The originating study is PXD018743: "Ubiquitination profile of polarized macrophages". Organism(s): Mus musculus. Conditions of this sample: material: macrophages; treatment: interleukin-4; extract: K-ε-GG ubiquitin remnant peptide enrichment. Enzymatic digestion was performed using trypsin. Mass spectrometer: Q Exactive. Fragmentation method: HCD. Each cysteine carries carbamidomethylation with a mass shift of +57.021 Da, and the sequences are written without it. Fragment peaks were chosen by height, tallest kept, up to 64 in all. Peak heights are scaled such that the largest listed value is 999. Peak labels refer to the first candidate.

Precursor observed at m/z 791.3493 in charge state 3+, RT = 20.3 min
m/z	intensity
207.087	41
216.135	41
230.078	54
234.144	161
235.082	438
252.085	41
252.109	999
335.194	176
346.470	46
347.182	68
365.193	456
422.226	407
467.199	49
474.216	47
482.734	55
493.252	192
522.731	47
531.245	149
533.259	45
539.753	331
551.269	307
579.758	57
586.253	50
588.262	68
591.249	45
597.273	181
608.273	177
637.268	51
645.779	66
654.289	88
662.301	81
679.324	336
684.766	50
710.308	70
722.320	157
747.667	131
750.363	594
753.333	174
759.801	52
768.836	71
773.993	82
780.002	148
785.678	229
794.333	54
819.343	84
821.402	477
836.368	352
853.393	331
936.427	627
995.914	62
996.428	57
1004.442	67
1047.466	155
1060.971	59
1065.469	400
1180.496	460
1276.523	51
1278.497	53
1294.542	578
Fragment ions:
y2+ 234.144
y3+ 335.194
y4+ 422.226
y5+ 551.269
y6+ 679.324
y7+ 750.363
y8+ 821.402
y9+ 936.427
y10+ 1065.469
y11+ 1180.496
y12+ 1294.542
y13++ 768.836
y18++ 1060.971
y19+++ 753.333
b2+ 252.109
b3+ 365.193
b4+ 493.252
b5+ 608.273
b6+ 722.320
b7+ 836.368
b8++ 539.753
b10++ 654.289
y2-H2O+ 216.135
y5-H2O+ 533.259
y6-NH3+ 662.301
y10-H2O+ 1047.466
y12-H2O+ 1276.523
y17-NH3++ 995.914
b2-NH3+ 235.082
b3-H2O+ 347.182
b5-NH3+ 591.249
b7-NH3+ 819.343
b8-NH3++ 531.245
b9-NH3++ 588.262
b10-NH3++ 645.779
p-NH3+++ 785.678
int(DN) 230.078
Peptide call: NHLQDNNK[+114.0429]NDEDAAQESTSK 99%
Precursor error: -0.5 ppm
Bond coverage: 18 of 19
From protein: DNA annealing helicase and endonuclease ZRANB3 (Zranb3, Q6NZP1)
Residues: 651-670